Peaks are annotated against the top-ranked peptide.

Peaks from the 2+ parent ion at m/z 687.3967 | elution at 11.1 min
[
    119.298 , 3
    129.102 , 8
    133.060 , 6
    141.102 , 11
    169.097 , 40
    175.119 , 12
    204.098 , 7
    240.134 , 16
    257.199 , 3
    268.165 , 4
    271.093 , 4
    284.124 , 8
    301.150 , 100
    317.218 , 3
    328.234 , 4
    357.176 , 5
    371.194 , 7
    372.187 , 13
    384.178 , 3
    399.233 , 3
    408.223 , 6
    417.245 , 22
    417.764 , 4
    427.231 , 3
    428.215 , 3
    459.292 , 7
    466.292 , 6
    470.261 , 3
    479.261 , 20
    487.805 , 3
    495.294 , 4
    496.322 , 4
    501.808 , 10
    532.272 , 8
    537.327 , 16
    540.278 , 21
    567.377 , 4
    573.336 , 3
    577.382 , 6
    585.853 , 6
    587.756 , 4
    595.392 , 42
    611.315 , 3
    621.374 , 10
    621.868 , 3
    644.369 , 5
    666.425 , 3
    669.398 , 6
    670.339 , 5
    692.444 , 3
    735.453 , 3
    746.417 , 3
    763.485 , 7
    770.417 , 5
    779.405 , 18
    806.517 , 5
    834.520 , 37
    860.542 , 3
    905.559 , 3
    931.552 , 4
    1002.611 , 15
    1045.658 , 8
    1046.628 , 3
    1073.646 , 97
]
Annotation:
* 133.060 = y1 +N
* 204.098 = y2 +A
* 301.150 = y3 +P
* 372.187 = y4 +A
* 540.278 = y6 +PA
* 611.315 = y7 +A
* 779.405 = y9 +PA
* 257.199 = b2 +KK
* 328.234 = b3 +A
* 496.322 = b5 +PA
* 595.392 = b6 +V
* 692.444 = b7 +P
* 763.485 = b8 +A
* 834.520 = b9 +A
* 417.764 = b9^2
* 466.292 = b10^2 +P
* 1002.611 = b11 +A
* 501.808 = b11^2
* 1073.646 = b12 +A
* 537.327 = b12^2
* 585.853 = b13^2 +P
* 621.374 = b14^2 +A
* 284.124 = y3-NH3
* 577.382 = b6-H2O
* 1045.658 = a12
* 141.102 = int. AP-CO
* 169.097 = int. AP
* 240.134 = int. APA
* 268.165 = int. PAV
* 408.223 = int. PAAPA
* 479.261 = int. PAAPAA
Peptide: KKAPAVPAAPAAPAN
Chance of being right: 99%
Alternatives: nothing close
PTMs: none
Monoisotopic mass: 1372.7827 Da
Bond coverage: 12 of 14
Protein match: Outer membrane chaperone Skp (OmpH) (Amuc_0405, B2UND1)
Residues: 197-211
Protein's organism: Akkermansia muciniphila
Measured neutral mass: 1372.779 Da
Order not fixed by the main ion series: P4-A5

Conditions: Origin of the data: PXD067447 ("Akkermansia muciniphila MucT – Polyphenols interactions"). This one is from Akkermansia muciniphila ATCC BAA-835. Experimental condition: strain: MucT (ATCC BAA-835); material: cells; medium: basal medium; treatment: vehicle control; time: 21 h. The protease here was trypsin. The mass spectrometer used was Orbitrap Exploris 480, with HCD as the fragmentation method.